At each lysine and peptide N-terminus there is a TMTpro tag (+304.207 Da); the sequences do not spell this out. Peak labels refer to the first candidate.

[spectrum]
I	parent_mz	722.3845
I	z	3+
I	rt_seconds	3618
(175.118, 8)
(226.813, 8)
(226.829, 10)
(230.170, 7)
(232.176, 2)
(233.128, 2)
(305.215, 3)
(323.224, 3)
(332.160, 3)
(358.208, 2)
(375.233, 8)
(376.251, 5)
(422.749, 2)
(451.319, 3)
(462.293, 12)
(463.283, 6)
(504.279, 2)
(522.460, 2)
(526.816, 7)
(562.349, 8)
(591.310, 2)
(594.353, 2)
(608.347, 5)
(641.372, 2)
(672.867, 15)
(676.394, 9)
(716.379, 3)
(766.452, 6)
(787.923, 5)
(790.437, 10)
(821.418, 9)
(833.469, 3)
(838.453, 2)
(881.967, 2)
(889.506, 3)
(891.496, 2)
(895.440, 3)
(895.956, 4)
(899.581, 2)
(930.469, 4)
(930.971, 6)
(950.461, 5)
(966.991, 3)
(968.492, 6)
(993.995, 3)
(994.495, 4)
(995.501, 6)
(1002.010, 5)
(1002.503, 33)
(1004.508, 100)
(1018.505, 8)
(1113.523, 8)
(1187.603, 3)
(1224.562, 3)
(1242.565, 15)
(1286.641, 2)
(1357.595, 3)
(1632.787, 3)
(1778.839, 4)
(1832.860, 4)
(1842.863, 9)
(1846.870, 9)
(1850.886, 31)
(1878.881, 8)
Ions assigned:
ion	m/z
y1	175.118
y3	375.233
y4	504.279
y5	591.310
y7	821.418
y8	950.461
y9	1113.523
y10	1242.565
y11	1357.595
b1	376.251
b3 2+	462.293
b4 2+	526.816
b5 2+	608.347
b6 2+	672.867
b8 2+	787.923
b10 2+	895.956
y3-NH3	358.208
y10-H2O	1224.562
b11-H2O 2+	930.469
b11-NH3 2+	930.971
parent-H2O 3+	716.379
cleaved tag	305.215
Best match: AKDEYEVMSESIR, 99%
Elemental formula: C81[13C]14H155N19[15N]4O31S
Calculated mass: 2164.1331 Da
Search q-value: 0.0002
Protein: Chromosome partition protein Smc (smc, Q6MNS9)
Protein positions: 904-916
Order not fixed by the main ion series: V7-M8, S11-I12

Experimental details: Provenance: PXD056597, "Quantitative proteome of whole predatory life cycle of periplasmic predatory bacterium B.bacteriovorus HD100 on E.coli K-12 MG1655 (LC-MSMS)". Biological source: Bdellovibrio bacteriovorus HD100. Recorded for this sample: strain: HD100 and K-12 MG1655; material: cell pellet; genotype: wild type; medium: Ca/HEPES buffer. Protease used: trypsin. The instrument was Orbitrap Fusion Lumos.